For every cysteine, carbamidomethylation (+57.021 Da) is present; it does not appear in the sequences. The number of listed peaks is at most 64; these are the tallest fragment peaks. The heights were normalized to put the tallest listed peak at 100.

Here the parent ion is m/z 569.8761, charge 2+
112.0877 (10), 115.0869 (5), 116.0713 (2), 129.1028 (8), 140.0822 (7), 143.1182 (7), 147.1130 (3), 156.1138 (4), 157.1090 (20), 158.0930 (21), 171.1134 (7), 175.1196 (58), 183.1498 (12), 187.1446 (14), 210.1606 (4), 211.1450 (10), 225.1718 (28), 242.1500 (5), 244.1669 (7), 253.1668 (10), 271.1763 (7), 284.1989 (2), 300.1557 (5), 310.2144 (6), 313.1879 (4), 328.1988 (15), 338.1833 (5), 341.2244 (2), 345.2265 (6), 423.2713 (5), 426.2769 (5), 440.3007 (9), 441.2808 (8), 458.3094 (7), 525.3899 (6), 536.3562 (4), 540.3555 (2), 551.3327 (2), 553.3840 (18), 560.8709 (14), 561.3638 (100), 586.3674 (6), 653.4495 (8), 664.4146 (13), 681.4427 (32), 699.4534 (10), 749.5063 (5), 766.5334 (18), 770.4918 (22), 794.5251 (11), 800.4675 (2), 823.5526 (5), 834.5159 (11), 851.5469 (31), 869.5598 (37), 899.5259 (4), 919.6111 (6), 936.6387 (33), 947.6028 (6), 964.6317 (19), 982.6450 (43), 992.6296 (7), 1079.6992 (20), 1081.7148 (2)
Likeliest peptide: RLVALQLGLR (confidence 99%)
PTMs: none
Calculated mass: 1137.7346 Da
Mass error: +2.7 ppm
Protein: Protein fuzzy homolog (FUZ, Q9BT04)
Location: 379-388
Precursor neutral mass: 1137.738 Da
Fragment ions:
112.0877 10 immonium R-NH3
115.0869 5 unknown
116.0713 2 unknown
129.1028 8 unknown
140.0822 7 unknown
143.1182 7 int. VA-CO
147.1130 3 unknown
156.1138 4 unknown
157.1090 20 y1-H2O
158.0930 21 y1-NH3
171.1134 7 int. VA
175.1196 58 y1
183.1498 12 unknown
187.1446 14 unknown
210.1606 4 unknown
211.1450 10 unknown
225.1718 28 unknown
242.1500 5 int. LQ
244.1669 7 unknown
253.1668 10 b2-NH3
271.1763 7 y2-NH3
284.1989 2 int. LVA
300.1557 5 unknown
310.2144 6 unknown
313.1879 4 int. ALQ
328.1988 15 y3-NH3
338.1833 5 unknown
341.2244 2 b6^2
345.2265 6 y3
423.2713 5 b4-NH3
426.2769 5 b8^2
440.3007 9 b4
441.2808 8 y4-NH3
458.3094 7 y4
525.3899 6 a5
536.3562 4 b5-NH3
540.3555 2 unknown
551.3327 2 unknown
553.3840 18 b5
560.8709 14 parent-H2O^2
561.3638 100 parent-NH3^2
586.3674 6 y5
653.4495 8 a6
664.4146 13 b6-NH3
681.4427 32 b6
699.4534 10 y6
749.5063 5 unknown
766.5334 18 a7
770.4918 22 y7
794.5251 11 b7
800.4675 2 unknown
823.5526 5 a8
834.5159 11 b8-NH3
851.5469 31 b8
869.5598 37 y8
899.5259 4 unknown
919.6111 6 unknown
936.6387 33 a9
947.6028 6 b9-NH3
964.6317 19 b9
982.6450 43 y9
992.6296 7 unknown
1079.6992 20 unknown
1081.7148 2 unknown

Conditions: The specimen is from Homo sapiens. The spectra were recorded with HCD fragmentation.